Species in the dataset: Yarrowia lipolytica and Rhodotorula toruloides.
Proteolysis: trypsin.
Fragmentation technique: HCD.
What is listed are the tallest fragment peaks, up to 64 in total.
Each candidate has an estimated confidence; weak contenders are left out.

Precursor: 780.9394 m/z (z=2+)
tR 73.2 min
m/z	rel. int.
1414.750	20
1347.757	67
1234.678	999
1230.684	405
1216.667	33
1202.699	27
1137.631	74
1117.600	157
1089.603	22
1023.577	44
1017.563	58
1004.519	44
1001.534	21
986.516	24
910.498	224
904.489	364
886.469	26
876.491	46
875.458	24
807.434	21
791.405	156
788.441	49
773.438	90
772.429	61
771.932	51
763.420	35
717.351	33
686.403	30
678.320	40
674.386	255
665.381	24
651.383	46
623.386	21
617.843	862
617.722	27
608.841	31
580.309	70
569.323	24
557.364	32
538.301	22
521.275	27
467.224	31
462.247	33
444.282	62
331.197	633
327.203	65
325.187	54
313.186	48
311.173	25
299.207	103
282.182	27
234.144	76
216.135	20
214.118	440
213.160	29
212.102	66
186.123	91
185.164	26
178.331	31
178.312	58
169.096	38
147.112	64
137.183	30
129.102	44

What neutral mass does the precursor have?
The calculation (m/z − 1.00728) × 2 returns 1559.864 Da.

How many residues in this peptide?
The peptide is 15 residues long.

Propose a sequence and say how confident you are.
1. GGVLPNIHSELLPSK | 0.99

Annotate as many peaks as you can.
147.11 y1, 234.14 y2, 331.20 y3, 444.28 y4, 557.36 y5, 686.40 y6, 773.44 y7, 910.50 y8, 1023.58 y9, 1137.63 y10, 569.32 y10++, 1234.68 y11, 617.84 y11++, 1347.76 y12, 674.39 y12++, 214.12 b3, 327.20 b4, 538.30 b6, 651.38 b7, 788.44 b8, 1004.52 b10, 1117.60 b11, 1230.68 b12, 1414.75 b14, 129.10 y1-H2O, 216.14 y2-H2O, 313.19 y3-H2O, 1216.67 y11-H2O, 608.84 y11-H2O++, 665.38 y12-H2O++, 521.28 b6-NH3, 986.52 b10-H2O, 186.12 a3, 299.21 a4, 623.39 a7, 1089.60 a11, 771.93 precursor-H2O++, 772.43 precursor-NH3++, 185.16 internal-VL-CO, 212.10 internal-PN, 213.16 internal-VL, 325.19 internal-LPN, 462.25 internal-PNIH, 467.22 internal-IHSE, 678.32 internal-PNIHSE

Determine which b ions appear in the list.
b3, b4, b6, b7, b8, b10, b11, b12 and b14.

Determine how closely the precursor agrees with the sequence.
With a calculated m/z of 780.9408, the error comes to -1.9 ppm.

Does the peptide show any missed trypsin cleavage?
It has none.

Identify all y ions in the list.
y1, y2, y3, y4, y5, y6, y7, y8, y9, y10, y11 and y12.